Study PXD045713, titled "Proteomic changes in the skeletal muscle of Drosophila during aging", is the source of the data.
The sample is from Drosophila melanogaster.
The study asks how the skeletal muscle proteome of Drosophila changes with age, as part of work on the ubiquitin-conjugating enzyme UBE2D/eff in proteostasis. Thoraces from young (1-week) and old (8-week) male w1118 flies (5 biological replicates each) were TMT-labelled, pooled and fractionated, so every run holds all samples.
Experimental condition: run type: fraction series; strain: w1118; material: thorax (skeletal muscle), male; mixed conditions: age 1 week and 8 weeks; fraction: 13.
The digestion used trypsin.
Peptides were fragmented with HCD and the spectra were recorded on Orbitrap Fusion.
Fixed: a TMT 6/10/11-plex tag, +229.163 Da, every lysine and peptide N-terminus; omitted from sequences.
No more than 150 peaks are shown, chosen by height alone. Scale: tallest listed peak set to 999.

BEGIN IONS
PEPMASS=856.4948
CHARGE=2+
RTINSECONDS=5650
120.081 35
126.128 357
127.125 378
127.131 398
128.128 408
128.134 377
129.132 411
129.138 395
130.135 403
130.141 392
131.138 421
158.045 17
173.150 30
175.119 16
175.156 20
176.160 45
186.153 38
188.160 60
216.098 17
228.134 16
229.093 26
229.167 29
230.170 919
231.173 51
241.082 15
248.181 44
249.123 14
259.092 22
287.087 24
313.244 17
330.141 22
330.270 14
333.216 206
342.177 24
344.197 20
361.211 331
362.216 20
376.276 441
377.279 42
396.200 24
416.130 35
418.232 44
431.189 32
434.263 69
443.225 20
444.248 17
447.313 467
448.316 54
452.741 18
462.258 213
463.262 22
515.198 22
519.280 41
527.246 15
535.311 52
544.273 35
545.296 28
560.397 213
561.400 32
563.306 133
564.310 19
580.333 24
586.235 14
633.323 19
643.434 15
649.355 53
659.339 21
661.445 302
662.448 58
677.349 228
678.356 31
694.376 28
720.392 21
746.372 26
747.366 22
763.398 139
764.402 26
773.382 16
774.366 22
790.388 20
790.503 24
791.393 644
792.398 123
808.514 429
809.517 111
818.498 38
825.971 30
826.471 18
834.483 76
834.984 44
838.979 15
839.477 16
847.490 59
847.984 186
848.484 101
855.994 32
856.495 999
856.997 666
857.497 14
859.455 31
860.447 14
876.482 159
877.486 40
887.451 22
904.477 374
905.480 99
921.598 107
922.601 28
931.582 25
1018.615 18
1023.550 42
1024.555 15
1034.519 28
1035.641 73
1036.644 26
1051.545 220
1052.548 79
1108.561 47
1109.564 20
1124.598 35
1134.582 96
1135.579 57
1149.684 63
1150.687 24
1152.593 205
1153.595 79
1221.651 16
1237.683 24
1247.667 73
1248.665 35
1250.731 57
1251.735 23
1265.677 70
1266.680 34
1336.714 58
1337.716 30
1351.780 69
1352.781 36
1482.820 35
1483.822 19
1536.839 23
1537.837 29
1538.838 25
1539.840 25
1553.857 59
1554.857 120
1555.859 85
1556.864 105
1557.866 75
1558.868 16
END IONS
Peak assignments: 120.081 Imm-F | 126.128 reporter ion | 127.125 reporter ion | 127.131 reporter ion | 128.128 reporter ion | 128.134 reporter ion | 129.132 reporter ion | 129.138 reporter ion | 130.135 reporter ion | 130.141 reporter ion | 131.138 reporter ion | 216.098 int TN | 228.134 int NI | 229.093 int NN | 230.170 tag ion | 231.173 tag ion iso1 | 249.123 int FT | 330.141 int TNN | 333.216 a1 | 342.177 int NNI | 361.211 b1 | 362.216 b1 iso1 | 376.276 y1 | 377.279 y1 iso1 | 431.189 int TTNN | 434.263 a2 | 443.225 int TNNI | 444.248 b2-H2O | 447.313 y2 | 448.316 y2 iso1 | 462.258 b2 | 463.262 b2 iso1 | 535.311 a3 | 545.296 b3-H2O | 560.397 y3 | 561.400 y3 iso1 | 563.306 b3 | 564.310 b3 iso1 | 643.434 y4-H2O | 649.355 a4 | 659.339 b4-H2O | 661.445 y4 | 662.448 y4 iso1 | 677.349 b4 | 678.356 b4 iso1 | 763.398 a5 | 764.402 a5 iso1 | 773.382 b5-H2O | 774.366 b5-NH3 | 790.503 y5-H2O | 791.393 b5 | 792.398 b5 iso1 | 808.514 y5 | 809.517 y5 iso1 | 847.490 p-H2O 2+ | 847.984 p-NH3 2+ | 848.484 p-NH3 2+ iso1 | 856.495 p 2+ | 856.997 p 2+ iso1 | 857.497 p 2+ iso2 | 876.482 a6 | 877.486 a6 iso1 | 887.451 b6-NH3 | 904.477 b6 | 905.480 b6 iso1 | 921.598 y6 | 922.601 y6 iso1 | 1018.615 y7-NH3 | 1023.550 a7 | 1024.555 a7 iso1 | 1034.519 b7-NH3 | 1035.641 y7 | 1036.644 y7 iso1 | 1051.545 b7 | 1052.548 b7 iso1 | 1124.598 a8 | 1134.582 b8-H2O | 1135.579 b8-H2O iso1 | 1149.684 y8 | 1150.687 y8 iso1 | 1152.593 b8 | 1153.595 b8 iso1 | 1237.683 a9 | 1247.667 b9-H2O | 1248.665 b9-H2O iso1 | 1250.731 y9 | 1251.735 y9 iso1 | 1265.677 b9 | 1266.680 b9 iso1 | 1336.714 b10 | 1337.716 b10 iso1 | 1351.780 y10 | 1352.781 y10 iso1
Assignment: MTTNNIFTIAK
Confidence: 0.99
Precursor mass error: +0.4 ppm; Bonds covered: 10 of 10; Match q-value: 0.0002; Protein match: AP complex subunit beta (AP-1-2beta, Q24253); Protein's organism: Drosophila melanogaster; Observed mass: 1710.975 Da; Residues whose order the peaks leave open: none